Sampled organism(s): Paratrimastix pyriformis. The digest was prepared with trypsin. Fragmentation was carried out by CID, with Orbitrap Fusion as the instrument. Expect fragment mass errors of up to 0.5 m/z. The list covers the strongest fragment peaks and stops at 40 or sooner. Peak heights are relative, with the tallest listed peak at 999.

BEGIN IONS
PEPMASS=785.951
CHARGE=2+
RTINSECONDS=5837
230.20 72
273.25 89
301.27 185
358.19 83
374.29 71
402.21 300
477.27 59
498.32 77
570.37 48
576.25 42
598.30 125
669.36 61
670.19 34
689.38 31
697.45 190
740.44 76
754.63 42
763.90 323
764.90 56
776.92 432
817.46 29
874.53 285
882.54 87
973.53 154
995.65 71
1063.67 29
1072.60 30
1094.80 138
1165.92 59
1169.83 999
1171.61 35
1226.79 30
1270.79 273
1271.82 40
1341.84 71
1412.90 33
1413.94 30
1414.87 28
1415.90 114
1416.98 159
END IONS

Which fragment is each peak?
477.27 is y4 | 576.25 is y5 | 689.38 is y6 | 817.46 is y7 | 874.53 is y8 | 973.53 is y9 | 1072.60 is y10 | 1169.83 is y11 | 1270.79 is y12 | 301.27 is b1 | 402.21 is b2 | 598.30 is b4 | 697.45 is b5 | 754.63 is b6 | 882.54 is b7 | 995.65 is b8 | 1094.80 is b9 | 1165.92 is b10 | 273.25 is a1 | 374.29 is a2 | 570.37 is a4 | 669.36 is a5 | 776.92 is precursor-H2O++ | 1271.82 is y12 isotope

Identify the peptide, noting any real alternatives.
[TMT6plex]-ATPVVGQLVAC[Carbamidomethyl]AR, 99%